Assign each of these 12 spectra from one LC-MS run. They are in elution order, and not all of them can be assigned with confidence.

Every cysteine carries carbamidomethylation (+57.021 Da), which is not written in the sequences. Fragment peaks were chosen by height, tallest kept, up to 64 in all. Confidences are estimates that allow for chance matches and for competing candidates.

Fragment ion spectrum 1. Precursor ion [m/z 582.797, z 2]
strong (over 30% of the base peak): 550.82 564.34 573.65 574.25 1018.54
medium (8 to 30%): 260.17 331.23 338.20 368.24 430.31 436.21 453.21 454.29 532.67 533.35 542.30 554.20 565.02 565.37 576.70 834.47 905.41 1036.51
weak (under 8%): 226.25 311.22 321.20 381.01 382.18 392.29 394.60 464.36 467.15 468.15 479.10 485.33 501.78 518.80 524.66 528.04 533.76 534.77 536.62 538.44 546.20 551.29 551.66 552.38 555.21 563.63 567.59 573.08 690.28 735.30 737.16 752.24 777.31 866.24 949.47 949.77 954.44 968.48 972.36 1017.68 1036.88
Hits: {"KSDQM[+15.9949]EVAIK": 0.99}
Annotation: y2 260.17, y3 or b3 331.23, b6^2 368.24, y4 430.31, b8^2 453.21, y9^2 518.80, y5-17 542.30, precursor-18^2 573.65, b6 735.30, y7 834.47, b8 905.41, y8 949.47, b9 1018.54, y9 1036.51

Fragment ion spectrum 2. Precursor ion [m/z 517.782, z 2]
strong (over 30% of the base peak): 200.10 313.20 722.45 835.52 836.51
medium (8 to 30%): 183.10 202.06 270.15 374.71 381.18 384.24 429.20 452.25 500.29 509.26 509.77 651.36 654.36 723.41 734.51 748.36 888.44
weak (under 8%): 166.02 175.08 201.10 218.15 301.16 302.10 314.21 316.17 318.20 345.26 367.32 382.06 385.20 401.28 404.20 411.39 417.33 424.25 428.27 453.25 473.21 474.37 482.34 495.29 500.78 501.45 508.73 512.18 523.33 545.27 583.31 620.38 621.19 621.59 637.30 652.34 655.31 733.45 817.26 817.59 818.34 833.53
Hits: {"AQLAQAAYAK": 0.99}
Annotation: b2-17 183.10, b2 200.10, y2 218.15, b3 313.20, b4-17 367.32, y3 381.18, y3+i 382.06, b4 384.24, b4+i 385.20, y4 452.25, y4+i 453.25, b5-17 495.29, precursor-17^2 509.77, y5 523.33, b6 583.31, b7-17 637.30, y6 651.36, y6+i 652.34, b7 654.36, b7+i 655.31, y7 722.45, y7+i 723.41, y8 835.52, y8+i 836.51, b9 888.44

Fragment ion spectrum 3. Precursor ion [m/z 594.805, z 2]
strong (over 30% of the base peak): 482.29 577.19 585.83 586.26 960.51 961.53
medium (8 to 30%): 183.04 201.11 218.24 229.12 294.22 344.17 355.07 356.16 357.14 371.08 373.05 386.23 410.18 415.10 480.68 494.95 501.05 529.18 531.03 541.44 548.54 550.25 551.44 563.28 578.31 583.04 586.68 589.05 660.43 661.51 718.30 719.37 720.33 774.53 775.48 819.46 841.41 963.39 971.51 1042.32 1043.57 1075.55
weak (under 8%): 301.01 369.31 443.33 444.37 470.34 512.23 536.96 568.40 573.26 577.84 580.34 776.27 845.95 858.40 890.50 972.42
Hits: {"LDDANSELLAK": 0.99}
Annotation: a2 or y2-17 201.11, y2 218.24, b2 229.12, b3 344.17, b4 415.10, y4 444.37, b5-17 512.23, b5 529.18, y5 573.26, precursor-18^2 585.83, y6 660.43, y6+i 661.51, y7 774.53, b8-17 841.41, b8 858.40, y9 960.51, y9+i 961.53, b9 971.51, b9+i 972.42, y10 1075.55

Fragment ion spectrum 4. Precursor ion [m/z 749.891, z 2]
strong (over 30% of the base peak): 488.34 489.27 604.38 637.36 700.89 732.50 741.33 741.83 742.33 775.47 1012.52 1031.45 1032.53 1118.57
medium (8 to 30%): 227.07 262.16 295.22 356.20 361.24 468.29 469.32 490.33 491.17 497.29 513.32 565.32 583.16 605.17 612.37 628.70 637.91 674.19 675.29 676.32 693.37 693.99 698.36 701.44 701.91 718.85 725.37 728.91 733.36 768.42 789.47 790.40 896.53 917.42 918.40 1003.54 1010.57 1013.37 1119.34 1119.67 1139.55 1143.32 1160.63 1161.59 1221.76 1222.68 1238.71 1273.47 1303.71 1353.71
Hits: {"LLLQNGANADQVDK": 0.99}
Annotation: b2 227.07, y2 262.16, y3 361.24, b4 468.29, y4 489.27, y4+i 490.33, b5-17 565.32, y5 604.38, y6 675.29, b7-17 or y13^2 693.37, precursor-18^2 741.33, precursor-17^2 741.83, y7 789.47, y9 917.42, b10 1010.57, y10 1031.45

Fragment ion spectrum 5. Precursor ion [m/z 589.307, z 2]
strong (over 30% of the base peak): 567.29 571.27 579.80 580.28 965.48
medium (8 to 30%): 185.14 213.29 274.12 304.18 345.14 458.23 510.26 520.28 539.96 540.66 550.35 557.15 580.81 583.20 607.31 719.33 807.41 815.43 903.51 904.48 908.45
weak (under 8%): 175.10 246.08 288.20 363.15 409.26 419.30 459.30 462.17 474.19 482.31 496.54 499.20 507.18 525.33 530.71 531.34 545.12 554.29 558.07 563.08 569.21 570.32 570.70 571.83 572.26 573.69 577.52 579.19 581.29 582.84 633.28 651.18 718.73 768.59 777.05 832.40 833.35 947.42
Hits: {"VLGTDVMVESK": 0.99}
Annotation: a2 185.14, b2 213.29, y3-18 345.14, y3 363.15, a5 458.23, y4 462.17, y10^2 539.96, b6-18 567.29, precursor-18^2 580.28, y7 807.41, b8 815.43, y8 908.45, y9-18 947.42, y9 965.48

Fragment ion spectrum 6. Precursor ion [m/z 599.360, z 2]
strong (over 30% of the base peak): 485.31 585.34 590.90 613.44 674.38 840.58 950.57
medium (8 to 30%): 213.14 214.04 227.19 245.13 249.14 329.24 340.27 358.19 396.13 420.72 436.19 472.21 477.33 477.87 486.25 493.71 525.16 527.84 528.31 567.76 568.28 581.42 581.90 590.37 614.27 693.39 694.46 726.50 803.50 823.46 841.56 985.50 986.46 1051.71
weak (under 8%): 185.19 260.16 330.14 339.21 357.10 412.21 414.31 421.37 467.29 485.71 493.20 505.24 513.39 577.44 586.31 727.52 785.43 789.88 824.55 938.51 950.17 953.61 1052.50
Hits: {"[+42.0106]-TTLNLKPQIK": 0.99}
Annotation: b2-18 227.19, b2 245.13, y2 260.16, b3-18 340.27, b3 358.19, y7^2 420.72, y4-18 467.29, b4 472.21, y8^2 477.33, y4 485.31, y9^2 527.84, b5-17 568.28, b5 585.34, b5+i 586.31, precursor-18^2 590.37, y5 613.44, y5+i 614.27, y6 726.50, y6+i 727.52, y7 840.58, y7+i 841.56, b8 938.51, y8 953.61, b9 1051.71

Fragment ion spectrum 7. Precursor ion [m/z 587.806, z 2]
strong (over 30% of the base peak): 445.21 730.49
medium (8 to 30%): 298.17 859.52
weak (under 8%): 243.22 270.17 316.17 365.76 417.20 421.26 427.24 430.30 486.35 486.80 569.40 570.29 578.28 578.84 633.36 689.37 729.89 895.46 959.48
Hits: {"DSLEPFPLTR": 0.99}
Annotation: b3-18 298.17, b3 316.17, y6^2 365.76, a4 417.20, b4-18 427.24, y7^2 430.30, b4 445.21, y4 486.35, y8^2 486.80, precursor-18^2 578.84, b6 689.37, y6 730.49, y7 859.52

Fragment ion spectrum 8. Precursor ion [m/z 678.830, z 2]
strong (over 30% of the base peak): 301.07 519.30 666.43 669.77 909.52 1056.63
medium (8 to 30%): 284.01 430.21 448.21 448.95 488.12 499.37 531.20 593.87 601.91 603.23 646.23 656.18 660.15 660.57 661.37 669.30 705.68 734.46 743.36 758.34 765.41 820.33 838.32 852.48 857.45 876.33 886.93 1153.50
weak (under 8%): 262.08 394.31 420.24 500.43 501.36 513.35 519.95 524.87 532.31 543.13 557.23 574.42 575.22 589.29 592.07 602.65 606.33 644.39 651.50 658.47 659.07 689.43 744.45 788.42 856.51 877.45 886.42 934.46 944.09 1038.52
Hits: {"NGEFGSVFPFAGK": 0.99}
Annotation: b3-17 284.01, b3 301.07, a4 420.24, b4-18 430.21, b4 448.21, b5-17 488.12, y5 519.30, b6-17 575.22, y6 666.43, precursor-18^2 669.77, y7 765.41, b8-18 820.33, b8 838.32, y8 852.48, y9 909.52, y10-18 1038.52, y10 1056.63, b11 1153.50

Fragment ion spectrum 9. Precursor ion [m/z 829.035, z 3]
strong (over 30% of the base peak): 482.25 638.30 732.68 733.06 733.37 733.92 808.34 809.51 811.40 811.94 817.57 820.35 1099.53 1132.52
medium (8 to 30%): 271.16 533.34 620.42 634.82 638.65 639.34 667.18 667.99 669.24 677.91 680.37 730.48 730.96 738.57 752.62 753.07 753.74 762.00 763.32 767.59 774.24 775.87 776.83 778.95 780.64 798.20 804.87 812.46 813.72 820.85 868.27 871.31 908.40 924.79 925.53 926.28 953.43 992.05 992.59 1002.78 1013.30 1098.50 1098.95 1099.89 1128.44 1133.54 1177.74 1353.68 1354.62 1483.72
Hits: {"[+42.0106]-AEVKEEEM[+15.9949]QPEDGFGLGVCFR": 0.90}
Annotation: y3 482.25, y5 638.30, y6-18 733.37, y7 808.34, y7+i 809.51, b15^2 868.27, b16^2 924.79, b18^2 1002.78, b9 1132.52, b9+i 1133.54, y12 1353.68, y12+i 1354.62

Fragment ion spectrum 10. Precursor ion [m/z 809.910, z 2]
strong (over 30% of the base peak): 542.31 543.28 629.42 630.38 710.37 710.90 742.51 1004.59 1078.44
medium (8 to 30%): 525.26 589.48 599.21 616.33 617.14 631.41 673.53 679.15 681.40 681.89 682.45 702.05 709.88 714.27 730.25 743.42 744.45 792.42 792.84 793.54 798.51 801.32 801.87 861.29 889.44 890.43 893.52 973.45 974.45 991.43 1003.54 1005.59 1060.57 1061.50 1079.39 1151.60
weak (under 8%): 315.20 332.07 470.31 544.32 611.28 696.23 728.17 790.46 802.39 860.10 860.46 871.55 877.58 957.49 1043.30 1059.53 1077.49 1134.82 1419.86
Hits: {"AEGPNFNFLSPLNAK": 0.99}
Annotation: y3-17 315.20, y3 332.07, y5-17 525.26, y5 542.31, b6-17 599.21, y6-18 611.28, b6 616.33, y6 629.42, y12^2 681.40, y13^2 710.37, b7 730.25, y7 742.51, y7+i 743.42, b8-17 860.46, y8-18 871.55, b8 877.58, y8 889.44, b9-17 973.45, y9 1003.54, b10-18 1059.53, b10-17 1060.57, b10 1077.49

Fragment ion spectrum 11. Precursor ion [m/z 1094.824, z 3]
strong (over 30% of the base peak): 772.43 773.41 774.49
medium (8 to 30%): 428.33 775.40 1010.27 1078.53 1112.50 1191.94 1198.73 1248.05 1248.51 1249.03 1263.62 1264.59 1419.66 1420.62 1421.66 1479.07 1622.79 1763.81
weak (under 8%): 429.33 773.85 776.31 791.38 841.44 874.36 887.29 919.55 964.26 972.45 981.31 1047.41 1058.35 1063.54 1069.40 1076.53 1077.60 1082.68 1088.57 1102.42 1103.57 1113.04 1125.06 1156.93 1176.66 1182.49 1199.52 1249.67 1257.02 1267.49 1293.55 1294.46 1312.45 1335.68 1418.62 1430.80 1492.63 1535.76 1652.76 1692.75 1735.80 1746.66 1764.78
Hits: {"VITACSSDLEGEGVCASAAMDGESIPCLVQR": 0.60, "none of these": 0.40}
Annotation: y6 772.43, y14^2 773.85, y8 972.45, b10 1076.53, b10+i 1077.60, b14 1418.62, y29^2 1535.76

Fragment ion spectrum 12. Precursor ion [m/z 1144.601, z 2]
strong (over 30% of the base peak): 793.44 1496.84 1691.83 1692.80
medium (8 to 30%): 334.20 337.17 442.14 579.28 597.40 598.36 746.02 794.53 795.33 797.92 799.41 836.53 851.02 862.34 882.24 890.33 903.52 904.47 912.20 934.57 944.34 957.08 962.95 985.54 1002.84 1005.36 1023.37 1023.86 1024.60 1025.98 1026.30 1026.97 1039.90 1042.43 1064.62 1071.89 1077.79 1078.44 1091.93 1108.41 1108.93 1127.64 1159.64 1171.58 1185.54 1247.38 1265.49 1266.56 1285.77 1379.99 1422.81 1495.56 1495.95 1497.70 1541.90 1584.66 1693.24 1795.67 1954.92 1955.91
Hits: {"EIPGSIPVPIDFPAGGFLFAPF": 0.90}
Annotation: y3 334.20, b6-18 579.28, b6 597.40, b6+i 598.36, b8 793.44, b8+i 794.53, b9 890.33, b10-18 985.54, y10 1023.37, y12 1285.77, y14 1495.95, y16 1691.83, y16+i 1692.80, b19 1954.92, b19+i 1955.91

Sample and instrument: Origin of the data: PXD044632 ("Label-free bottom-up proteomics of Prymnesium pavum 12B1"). The biological material was derived from Prymnesium parvum. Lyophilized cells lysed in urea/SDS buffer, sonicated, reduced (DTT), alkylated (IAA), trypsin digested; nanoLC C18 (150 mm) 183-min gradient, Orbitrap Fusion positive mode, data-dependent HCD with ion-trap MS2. Recorded for this sample: strain: 12B1; material: lyophilized cell pellet; extract: tryptic peptides (urea/SDS lysate). Peptides were generated by digestion with trypsin. Spectra were acquired by CID fragmentation; the instrument was Orbitrap Fusion. Fragment masses are of low resolution, good to about 0.5 m/z.